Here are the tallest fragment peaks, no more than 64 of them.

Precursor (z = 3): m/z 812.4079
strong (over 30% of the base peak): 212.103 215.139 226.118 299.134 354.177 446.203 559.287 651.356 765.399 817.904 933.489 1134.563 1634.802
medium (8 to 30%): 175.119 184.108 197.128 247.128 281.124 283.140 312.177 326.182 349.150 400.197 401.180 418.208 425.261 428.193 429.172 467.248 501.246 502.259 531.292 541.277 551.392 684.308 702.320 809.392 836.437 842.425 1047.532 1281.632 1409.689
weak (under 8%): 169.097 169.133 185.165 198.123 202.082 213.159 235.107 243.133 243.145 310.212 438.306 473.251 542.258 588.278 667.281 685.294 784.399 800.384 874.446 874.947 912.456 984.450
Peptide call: EIPNSFIPQQFSNPANPEIHR 99%
Modifications: none | Formula: C109H163N31O33 | Bond coverage: 14 of 20 | Measured neutral mass: 2434.202 Da | Stretches of unproven order: E1-I2, P3-F6, P8-Q9, P17-E18
Ions assigned:
ion	m/z
y1 +R	175.119
y2 +H	312.177
y3 +I	425.261
y5 +PE	651.356
y5++	326.182
y6 +N	765.399
y7 +A	836.437
y8 +P	933.489
y8++	467.248
y9 +N	1047.532
y10 +S	1134.563
y11 +F	1281.632
y12 +Q	1409.689
y14 +PQ	1634.802
y14++	817.904
y15++ +I	874.446
b2 +EI	243.133
y14-NH3++	809.392
a2	215.139
PA internal	169.097
PN-CO internal	184.108
PQ-CO internal	198.123
NS internal	202.082
PN internal	212.103
PQ internal	226.118
SF internal	235.107
PNS-H2O internal	281.124
NPA internal	283.140
PNS internal	299.134
NSF internal	349.150
PQQ internal	354.177
PNSF internal	446.203
PQQF internal	501.246
PNSFI internal	559.287
PQQFS internal	588.278
PQQFSN internal	702.320
y15++ M+1	874.947

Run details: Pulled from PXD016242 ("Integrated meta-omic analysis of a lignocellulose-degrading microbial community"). Protease used: trypsin. Instrument and fragmentation method: Q Exactive, HCD.